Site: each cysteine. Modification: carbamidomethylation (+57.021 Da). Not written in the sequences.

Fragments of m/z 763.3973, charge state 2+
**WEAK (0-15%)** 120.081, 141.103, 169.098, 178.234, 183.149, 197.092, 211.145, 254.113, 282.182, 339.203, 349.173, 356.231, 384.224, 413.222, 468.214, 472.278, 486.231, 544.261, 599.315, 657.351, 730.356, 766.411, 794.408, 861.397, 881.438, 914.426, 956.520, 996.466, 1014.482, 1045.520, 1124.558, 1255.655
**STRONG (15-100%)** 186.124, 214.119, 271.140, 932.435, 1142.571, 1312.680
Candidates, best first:
#1 NVGLPIAMMLHSDK (99%)
Modified residues: none
Chemical formula: C66H112N18O19S2
Calculated mass: 1524.7793 Da
Precursor error: +0.5 ppm
Matched intensity: 91%
Bonds covered: 10 of 13
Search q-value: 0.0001
Precursor neutral mass: 1524.780 Da
Residues the ladder does not order: N1-V2, S12-K14
Assignments:
ion	m/z
internal LP-CO	183.149
a(2)	186.124
b(2)-NH3	197.092
internal LP	211.145
b(2)	214.119
b(3)-NH3	254.113
b(3)	271.140
internal PIA	282.182
y(3)	349.173
a(4)	356.231
b(4)	384.224
internal PIAM	413.222
y(4)	486.231
internal PIAMM	544.261
y(5)	599.315
internal PIAMML	657.351
y(6)	730.356
y(7)	861.397
y(8)-H2O	914.426
y(8)	932.435
y(9)	1045.520
y(10)-H2O	1124.558
y(10)	1142.571
y(11)	1255.655
y(12)	1312.680

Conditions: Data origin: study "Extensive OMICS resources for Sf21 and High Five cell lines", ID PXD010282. The study covers Spodoptera frugiperda and Trichoplusia ni. Sample details: strain: High Five; material: cells; extract: tryptic peptides, high pH reversed-phase prefractionated; method: MaxQuant Andromeda peak list, HCD FTMS. The digestion used trypsin. Fragment m/z values are singly charged equivalents where a charge could be assigned, and as recorded otherwise.